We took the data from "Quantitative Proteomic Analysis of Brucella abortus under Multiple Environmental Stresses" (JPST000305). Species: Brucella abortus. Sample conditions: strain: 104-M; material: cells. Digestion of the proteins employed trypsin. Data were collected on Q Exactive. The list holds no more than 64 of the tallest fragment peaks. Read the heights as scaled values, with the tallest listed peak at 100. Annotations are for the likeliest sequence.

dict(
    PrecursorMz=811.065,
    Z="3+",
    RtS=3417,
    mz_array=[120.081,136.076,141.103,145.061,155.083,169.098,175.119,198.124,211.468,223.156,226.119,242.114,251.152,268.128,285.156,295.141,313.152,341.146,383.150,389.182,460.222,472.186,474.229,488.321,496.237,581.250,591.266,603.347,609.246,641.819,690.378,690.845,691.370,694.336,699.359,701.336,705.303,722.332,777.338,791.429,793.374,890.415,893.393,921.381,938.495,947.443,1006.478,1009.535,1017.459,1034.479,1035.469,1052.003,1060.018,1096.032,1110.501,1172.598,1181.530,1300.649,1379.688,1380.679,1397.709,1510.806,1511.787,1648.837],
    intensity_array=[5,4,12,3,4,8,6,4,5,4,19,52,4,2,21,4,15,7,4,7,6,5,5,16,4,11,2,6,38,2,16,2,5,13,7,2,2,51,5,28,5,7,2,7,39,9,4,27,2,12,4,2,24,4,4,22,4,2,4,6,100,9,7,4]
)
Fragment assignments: 1397.709 y12, 242.114 b3, 722.332 int PENMHI, 938.495 y8, 609.246 int PENMH, 791.429 y7, 1009.535 y9, 1060.018 y18^2, 1172.598 y10, 285.156 a4, 226.119 int PQ, 488.321 y4, 690.378 y6, 313.152 b4, 1034.479 b10, 141.103 int PA-28, 1510.806 y13, 169.098 int PA, 389.182 int PQY, 341.146 int PEN, 699.359 y12^2, 921.381 b9, 175.119 y1, 460.222 int PQYA, 1380.679 y12-17, 603.347 y5, 472.186 int PENM, 120.081 immonium F, 383.150 int NMH, 198.124 int PQ-28, 136.076 immonium Y, 295.141 b4-18, 155.083 int GP, 496.237 int NMHI, 251.152 int HI, 223.156 int HI-28, 1006.478 a10, 1379.688 y12-18, 145.061 b2, 1300.649 y11, 690.845 y12-17^2, 1017.459 b10-17, 893.393 a9
Assignment: SGPAPENMHIPQYAFTSDTVIR
Probability correct: 0.99
Matched intensity: 86%; Bonds covered: 14 of 21; Species: Brucella abortus; Order not fixed by the main ion series: S1-G2, P5-H9, T19-I21